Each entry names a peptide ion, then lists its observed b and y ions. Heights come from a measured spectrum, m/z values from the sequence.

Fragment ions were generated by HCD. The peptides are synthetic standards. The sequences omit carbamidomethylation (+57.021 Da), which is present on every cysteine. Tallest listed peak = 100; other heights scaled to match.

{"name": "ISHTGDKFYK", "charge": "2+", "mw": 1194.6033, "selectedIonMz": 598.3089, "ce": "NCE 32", "peaks": [[147.1128,37,"y1"],[201.1234,10,"b2"],[310.1761,34,"y2"],[338.1823,23,"b3"],[429.7214,4,"y7²⁺"],[439.2299,15,"b4"],[443.7245,3,"b8²⁺"],[457.2445,17,"y3"],[496.2514,2,"b5"],[498.2509,100,"y8²⁺"],[525.2562,7,"b9²⁺"],[541.7669,86,"y9²⁺"],[585.3395,24,"y4"],[611.2784,19,"b6"],[700.3665,3,"y5"],[739.3734,12,"b7"],[757.3879,45,"y6"],[858.4356,88,"y7"],[886.4418,8,"b8"],[995.4945,21,"y8"],[1049.5051,16,"b9"],[1082.5265,10,"y9"]]}

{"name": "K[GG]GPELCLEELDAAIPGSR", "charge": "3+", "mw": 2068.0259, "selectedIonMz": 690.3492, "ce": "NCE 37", "peaks": [[175.1190,14,"y1"],[208.6162,8,"y4²⁺"],[262.1510,2,"y2"],[300.1666,5,"b2"],[319.1725,7,"y3"],[320.1767,2,"b5²⁺"],[400.1920,7,"b6²⁺"],[416.2252,100,"y4"],[521.2553,4,"b8²⁺"],[526.2620,10,"b4"],[529.3093,29,"y5"],[600.3464,41,"y6"],[639.3461,23,"b5"],[642.3187,2,"b10²⁺"],[671.3835,51,"y7"],[786.4105,74,"y8"],[799.3767,29,"b6"],[899.4945,19,"y9"],[912.4608,15,"b7"],[1028.5371,13,"y10"],[1041.5034,14,"b8"],[1157.5797,7,"y11"],[1170.5459,11,"b9"]]}

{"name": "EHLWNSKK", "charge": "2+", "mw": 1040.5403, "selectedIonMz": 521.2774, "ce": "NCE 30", "peaks": [[147.1128,60,"y1"],[267.1088,82,"b2"],[275.2078,7,"y2"],[362.2398,9,"y3"],[380.1928,40,"b3"],[448.2247,10,"b7²⁺"],[456.7561,48,"y7²⁺"],[476.2827,23,"y4"],[662.3621,77,"y5"],[775.4461,100,"y6"],[895.4421,13,"b7"]]}

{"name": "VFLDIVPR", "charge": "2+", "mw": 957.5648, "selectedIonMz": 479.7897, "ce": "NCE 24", "peaks": [[247.1441,54,"b2"],[272.1717,7,"y2"],[356.7213,5,"y6²⁺"],[360.2282,4,"b3"],[371.2401,12,"y3"],[430.2554,6,"y7²⁺"],[475.2551,5,"b4"],[484.3242,20,"y4"],[588.3392,2,"b5"],[599.3511,50,"y5"],[712.4352,100,"y6"],[859.5036,14,"y7"]]}

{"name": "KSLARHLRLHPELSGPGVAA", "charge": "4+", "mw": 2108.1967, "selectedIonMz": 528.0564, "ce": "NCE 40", "peaks": [[161.0921,52,"y2"],[480.2845,22,"b12³⁺"],[481.8040,3,"b8²⁺"],[517.9792,7,"b13³⁺"],[538.3460,1,"b9²⁺"],[546.9899,5,"b14³⁺"],[556.3566,3,"b5"],[565.9970,19,"b15³⁺"],[598.3480,15,"b16³⁺"],[606.8754,36,"b10²⁺"],[617.3551,6,"b17³⁺"],[655.4019,2,"b11²⁺"],[719.9232,36,"b12²⁺"],[776.4651,9,"b13²⁺"],[806.4995,4,"b7"],[819.9812,5,"b14²⁺"],[848.4919,100,"b15²⁺"],[897.0183,2,"b16²⁺"],[925.5290,57,"b17²⁺"]]}

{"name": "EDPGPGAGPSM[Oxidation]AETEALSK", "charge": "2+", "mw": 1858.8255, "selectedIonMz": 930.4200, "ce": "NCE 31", "peaks": [[147.1128,3,"y1"],[234.1448,11,"y2"],[245.0768,2,"b2"],[347.2289,4,"y3"],[399.1510,2,"b4"],[418.2660,6,"y4"],[547.3086,2,"y5"],[553.2253,2,"b6"],[618.7925,2,"y12²⁺"],[624.2624,11,"b7"],[648.3563,4,"y6"],[681.2839,3,"b8"],[731.3481,39,"y15²⁺"],[759.8589,7,"y16²⁺"],[777.3989,2,"y7"],[808.3853,100,"y17²⁺"],[848.4360,3,"y8"],[865.8987,2,"y18²⁺"],[995.4714,1,"y9"],[1179.5562,9,"y11"],[1236.5776,20,"y12"],[1307.6147,3,"y13"],[1364.6362,2,"y14"],[1461.6890,2,"y15"],[1518.7104,2,"y16"]]}

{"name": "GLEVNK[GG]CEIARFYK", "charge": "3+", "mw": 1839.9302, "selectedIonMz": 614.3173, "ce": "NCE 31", "peaks": [[147.1128,9,"y1"],[171.1128,43,"b2"],[300.1554,19,"b3"],[310.1761,7,"y2"],[399.2238,2,"b4"],[457.2445,4,"y3"],[543.7737,7,"y8²⁺"],[613.3456,5,"y4"],[664.8427,25,"y9²⁺"],[684.3828,14,"y5"],[721.8641,65,"y10²⁺"],[755.4046,2,"b6"],[771.3983,75,"y11²⁺"],[797.4669,9,"y6"],[835.9196,100,"y12²⁺"],[926.5094,9,"y7"],[1086.5400,16,"y8"]]}

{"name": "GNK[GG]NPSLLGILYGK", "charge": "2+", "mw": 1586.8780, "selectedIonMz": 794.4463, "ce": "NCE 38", "peaks": [[147.1128,22,"y1"],[172.0717,10,"b2"],[204.1343,92,"y2"],[367.1976,100,"y3"],[414.2096,76,"b3"],[480.2816,91,"y4"],[528.2525,16,"b4"],[530.8237,3,"y10²⁺"],[593.3657,17,"y5"],[625.3052,4,"b5"],[650.3872,58,"y6"],[712.3373,2,"b6"],[763.4713,31,"y7"],[825.4213,3,"b7"],[876.5553,15,"y8"],[938.5054,2,"b8"],[963.5873,14,"y9"],[995.5269,6,"b9"],[1060.6401,77,"y10"],[1108.6110,3,"b10"],[1174.6830,13,"y11"]]}

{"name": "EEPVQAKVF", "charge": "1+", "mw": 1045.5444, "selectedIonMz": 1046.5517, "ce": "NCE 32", "peaks": [[259.0925,51,"b2"],[356.1452,25,"b3"],[393.2496,58,"y3"],[455.2137,24,"b4"],[464.2867,40,"y4"],[583.2722,38,"b5"],[592.3453,24,"y5"],[654.3093,89,"b6"],[782.4043,10,"b7"],[788.4665,68,"y7"],[881.4727,100,"b8"]]}

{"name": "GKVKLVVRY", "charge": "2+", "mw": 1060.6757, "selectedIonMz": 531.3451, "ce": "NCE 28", "peaks": [[182.0812,11,"y1"],[186.1237,58,"b2"],[285.1921,43,"b3"],[338.1823,6,"y2"],[389.2527,10,"y6²⁺"],[413.2871,12,"b4"],[437.2507,12,"y3"],[438.7869,25,"y7²⁺"],[440.8082,26,"b8²⁺"],[502.8344,5,"y8²⁺"],[526.3712,11,"b5"],[536.3191,43,"y4"],[625.4396,4,"b6"],[649.4032,89,"y5"],[724.5080,5,"b7"],[777.4981,100,"y6"],[876.5665,61,"y7"]]}

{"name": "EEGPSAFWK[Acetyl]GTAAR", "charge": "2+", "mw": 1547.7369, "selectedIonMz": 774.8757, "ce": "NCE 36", "peaks": [[175.1190,22,"y1"],[246.1561,7,"y2"],[259.0925,3,"b2"],[316.1139,2,"b3"],[317.1932,6,"y3"],[416.2272,2,"y7²⁺"],[418.2408,8,"y4"],[475.2623,63,"y5"],[617.3224,3,"y11²⁺"],[645.3679,54,"y6"],[831.4471,95,"y7"],[978.5156,100,"y8"],[1049.5527,40,"y9"],[1136.5847,31,"y10"],[1233.6375,12,"y11"],[1290.6589,16,"y12"]]}

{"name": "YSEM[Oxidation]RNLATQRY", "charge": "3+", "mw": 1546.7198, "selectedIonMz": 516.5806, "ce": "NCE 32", "peaks": [[182.0812,7,"y1"],[251.1026,10,"b2"],[284.1479,1,"y4²⁺"],[338.1823,1,"y2"],[399.1660,3,"b6²⁺"],[455.7080,3,"b7²⁺"],[466.2408,10,"y3"],[511.2805,7,"y8²⁺"],[567.2885,50,"y4"],[584.7982,18,"y9²⁺"],[638.3256,47,"y5"],[649.3195,40,"y10²⁺"],[683.8303,12,"b11²⁺"],[692.8355,100,"y11²⁺"],[751.4097,10,"y6"],[797.3246,12,"b6"],[865.4526,4,"y7"]]}

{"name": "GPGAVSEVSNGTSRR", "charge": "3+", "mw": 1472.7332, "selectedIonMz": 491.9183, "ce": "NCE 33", "peaks": [[155.0815,17,"b2"],[175.1190,8,"y1"],[212.1030,17,"b3"],[283.1401,12,"b4"],[288.6642,12,"y5²⁺"],[382.2085,3,"b5"],[389.2017,3,"y7²⁺"],[438.7359,12,"y8²⁺"],[503.2572,7,"y9²⁺"],[546.7733,63,"y10²⁺"],[576.3212,6,"y5"],[596.3074,60,"y11²⁺"],[631.8260,21,"y12²⁺"],[660.3367,100,"y13²⁺"],[777.3962,2,"y7"]]}